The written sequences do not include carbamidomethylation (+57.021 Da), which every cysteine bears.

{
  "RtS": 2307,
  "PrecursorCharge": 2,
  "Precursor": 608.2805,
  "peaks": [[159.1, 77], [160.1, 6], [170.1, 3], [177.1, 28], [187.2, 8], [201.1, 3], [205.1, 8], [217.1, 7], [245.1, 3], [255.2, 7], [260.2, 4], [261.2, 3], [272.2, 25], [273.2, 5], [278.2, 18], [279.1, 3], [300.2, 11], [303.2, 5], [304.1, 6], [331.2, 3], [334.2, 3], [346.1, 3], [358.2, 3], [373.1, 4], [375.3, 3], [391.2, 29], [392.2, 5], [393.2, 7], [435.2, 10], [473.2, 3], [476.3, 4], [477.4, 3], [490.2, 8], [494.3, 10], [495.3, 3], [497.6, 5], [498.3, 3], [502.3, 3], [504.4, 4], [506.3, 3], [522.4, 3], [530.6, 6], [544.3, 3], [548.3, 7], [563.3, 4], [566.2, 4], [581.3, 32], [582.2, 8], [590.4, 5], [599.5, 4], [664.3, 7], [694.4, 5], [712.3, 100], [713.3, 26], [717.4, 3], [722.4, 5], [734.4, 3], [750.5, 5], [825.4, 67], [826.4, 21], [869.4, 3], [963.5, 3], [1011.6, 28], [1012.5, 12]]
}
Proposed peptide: GFWIMSTDMK
Assignment confidence: 99%
Modified residues: none | Calculated monoisotopic mass: 1214.5464 Da | Mass error: +0.0 ppm | Cleavages seen: 7 of 9 | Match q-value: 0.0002 | Neutral mass: 1214.546 Da | Order taken from the database: G1-F2, M9-K10
Peak identities: 159.1 (W immonium), 177.1 (a2), 187.2 (b2-H2O), 205.1 (b2), 260.2 (y2-H2O), 278.2 (y2), 373.1 (b3-H2O), 375.3 (y3-H2O), 391.2 (b3), 392.2 (b3 13C), 393.2 (y3), 494.3 (y4), 495.3 (y4 13C), 504.4 (b4), 506.3 (y8++), 563.3 (y5-H2O), 581.3 (y5), 582.2 (y5 13C), 712.3 (y6), 713.3 (y6 13C), 722.4 (b6), 825.4 (y7), 826.4 (y7 13C), 1011.6 (y8), 1012.5 (y8 13C)

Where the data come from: The sample: organism: enrichment culture (Acetobacterium wieringae and Comamonas sp.); material: cells; medium: H2/bicarbonate minimal medium; treatment: isoprene; time: 10 days. Digestion was done with trypsin. Spectra from Orbitrap Fusion Lumos, fragmentation method HCD. MS2 resolution: low (0.5 m/z tolerance).